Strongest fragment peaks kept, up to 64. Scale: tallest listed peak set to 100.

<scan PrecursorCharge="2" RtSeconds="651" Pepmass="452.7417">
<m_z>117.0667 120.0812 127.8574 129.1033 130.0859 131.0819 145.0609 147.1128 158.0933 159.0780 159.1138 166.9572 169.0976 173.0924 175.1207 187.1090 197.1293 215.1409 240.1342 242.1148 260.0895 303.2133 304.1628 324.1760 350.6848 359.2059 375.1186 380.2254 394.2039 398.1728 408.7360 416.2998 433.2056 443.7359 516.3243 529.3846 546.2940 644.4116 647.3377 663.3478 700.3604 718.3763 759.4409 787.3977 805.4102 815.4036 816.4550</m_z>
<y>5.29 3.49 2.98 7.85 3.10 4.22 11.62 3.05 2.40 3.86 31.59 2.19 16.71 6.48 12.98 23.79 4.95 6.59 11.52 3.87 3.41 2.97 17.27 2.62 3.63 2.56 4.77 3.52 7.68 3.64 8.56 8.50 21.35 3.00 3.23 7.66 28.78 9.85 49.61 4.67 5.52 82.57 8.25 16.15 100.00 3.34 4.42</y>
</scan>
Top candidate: VSATIEER - secure
Modifications: none
Calculated mass: 903.4662 Da
Matched intensity: 79%
Bond coverage: 7 of 7
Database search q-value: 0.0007
Source protein: Chemotaxis protein MotB (SAMN02745219_02753, A0A1M6K0Y9)
Protein positions: 127-134
Measured neutral mass: 903.469 Da
Ion assignments: int(SA-CO) = 131.0819, y1-NH3 = 158.0933, int(SA) = 159.0780, a2 = 159.1138, b2-H2O = 169.0976, int(AT) = 173.0924, y1 = 175.1207, b2 = 187.1090, int(TI-H2O) = 197.1293, int(TI) = 215.1409, b3-H2O = 240.1342, y2 = 304.1628, y5++ = 324.1760, y6-H2O++ = 350.6848, y7-H2O++ = 394.2039, y3 = 433.2056, prec-H2O++ = 443.7359, y4 = 546.2940, y5 = 647.3377, y6-H2O = 700.3604, y6 = 718.3763, y7-H2O = 787.3977, y7 = 805.4102

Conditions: The sample was taken from Desulfofundulus sp. TPOSR. Sample conditions: strain: TPOSR (DSM 110707); genome: GCF_011393055.1; material: cells; treatment: methanol (20 mM) as electron donor; time: mid-exponential phase. The proteins underwent trypsin digestion. Precursors were fragmented using HCD; instrument: Orbitrap Exploris 480.